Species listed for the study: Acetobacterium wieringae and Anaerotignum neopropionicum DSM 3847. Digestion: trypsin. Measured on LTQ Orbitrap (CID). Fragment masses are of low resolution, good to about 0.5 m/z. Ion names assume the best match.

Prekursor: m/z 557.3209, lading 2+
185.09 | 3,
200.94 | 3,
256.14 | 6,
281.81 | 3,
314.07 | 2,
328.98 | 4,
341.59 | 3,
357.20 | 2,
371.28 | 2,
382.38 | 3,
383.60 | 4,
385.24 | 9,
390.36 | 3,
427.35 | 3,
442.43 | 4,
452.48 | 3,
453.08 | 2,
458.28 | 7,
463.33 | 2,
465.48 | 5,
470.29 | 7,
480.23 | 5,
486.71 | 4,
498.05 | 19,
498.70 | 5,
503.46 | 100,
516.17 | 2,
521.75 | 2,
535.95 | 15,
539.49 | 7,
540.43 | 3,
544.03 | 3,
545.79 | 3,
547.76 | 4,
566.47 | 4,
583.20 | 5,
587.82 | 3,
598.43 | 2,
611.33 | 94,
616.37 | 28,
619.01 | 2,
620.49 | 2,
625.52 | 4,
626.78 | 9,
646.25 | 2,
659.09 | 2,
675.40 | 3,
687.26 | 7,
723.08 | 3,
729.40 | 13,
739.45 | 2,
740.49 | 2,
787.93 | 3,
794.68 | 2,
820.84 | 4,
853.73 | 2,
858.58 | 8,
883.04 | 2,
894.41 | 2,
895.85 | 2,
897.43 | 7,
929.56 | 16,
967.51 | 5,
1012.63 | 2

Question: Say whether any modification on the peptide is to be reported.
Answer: No, none.

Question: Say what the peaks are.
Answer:
m/z 503.46: y4
m/z 616.37: y5
m/z 729.40: y6
m/z 858.58: y7
m/z 929.56: y8
m/z 185.09: b2
m/z 256.14: b3
m/z 385.24: b4
m/z 498.05: b5
m/z 611.33: b6
m/z 967.51: b9
m/z 480.23: b5-H2O

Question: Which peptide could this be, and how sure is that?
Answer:
- ALAEILPMQK (confident)

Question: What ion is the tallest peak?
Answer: For m/z 503.46, the assignment is y4: the last 4 residues (PMQK), charge 1+.

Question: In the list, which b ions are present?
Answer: b2, b3, b4, b5, b6 and b9.

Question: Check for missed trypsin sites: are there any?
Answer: No.